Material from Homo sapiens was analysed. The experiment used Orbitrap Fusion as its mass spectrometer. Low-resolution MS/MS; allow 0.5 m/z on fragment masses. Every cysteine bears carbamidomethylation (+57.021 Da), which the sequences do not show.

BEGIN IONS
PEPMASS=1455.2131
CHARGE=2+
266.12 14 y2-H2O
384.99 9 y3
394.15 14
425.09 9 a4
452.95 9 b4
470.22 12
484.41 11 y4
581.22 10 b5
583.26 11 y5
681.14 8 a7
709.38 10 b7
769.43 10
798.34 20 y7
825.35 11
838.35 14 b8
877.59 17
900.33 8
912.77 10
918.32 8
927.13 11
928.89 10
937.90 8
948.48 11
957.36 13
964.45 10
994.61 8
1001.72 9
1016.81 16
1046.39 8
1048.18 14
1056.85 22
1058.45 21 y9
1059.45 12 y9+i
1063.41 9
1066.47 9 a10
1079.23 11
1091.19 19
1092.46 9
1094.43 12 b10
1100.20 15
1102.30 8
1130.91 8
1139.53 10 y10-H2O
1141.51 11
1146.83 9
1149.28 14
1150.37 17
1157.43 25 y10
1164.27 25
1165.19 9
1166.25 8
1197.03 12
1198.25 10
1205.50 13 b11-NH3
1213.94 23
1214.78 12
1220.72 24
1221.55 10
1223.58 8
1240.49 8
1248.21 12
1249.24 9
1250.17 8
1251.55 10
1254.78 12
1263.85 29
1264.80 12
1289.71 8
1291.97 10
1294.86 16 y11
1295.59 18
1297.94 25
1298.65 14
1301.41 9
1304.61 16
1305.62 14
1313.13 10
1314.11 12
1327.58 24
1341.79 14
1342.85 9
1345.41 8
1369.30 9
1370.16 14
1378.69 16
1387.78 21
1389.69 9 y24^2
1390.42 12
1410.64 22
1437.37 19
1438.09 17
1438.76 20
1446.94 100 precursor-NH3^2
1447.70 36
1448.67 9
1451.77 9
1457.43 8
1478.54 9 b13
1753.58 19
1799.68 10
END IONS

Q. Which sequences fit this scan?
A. MPSHQGAEQQQQQHHVFISQVVTEK[Label:13C(6)15N(2)] [firm, 99%]